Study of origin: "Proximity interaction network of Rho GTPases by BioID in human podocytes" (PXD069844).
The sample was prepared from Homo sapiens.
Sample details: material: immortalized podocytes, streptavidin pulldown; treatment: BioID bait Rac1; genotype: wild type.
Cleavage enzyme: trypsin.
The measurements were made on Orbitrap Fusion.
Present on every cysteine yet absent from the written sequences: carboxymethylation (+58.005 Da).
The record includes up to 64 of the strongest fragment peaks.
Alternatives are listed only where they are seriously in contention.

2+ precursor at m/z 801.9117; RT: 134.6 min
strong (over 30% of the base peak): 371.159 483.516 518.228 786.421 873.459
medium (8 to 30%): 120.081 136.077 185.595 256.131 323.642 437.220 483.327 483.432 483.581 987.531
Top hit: [Formyl]-INDFVLSPGPQPYK
Estimated confidence: 0.40
Lower-ranked matches: something else (0.60)
Measured neutral mass: 1601.809 Da
Ions assigned:
y7 786.421
y8 873.459
b2 256.131
b3 371.159
b4 518.228
immonium F 120.081
immonium Y 136.077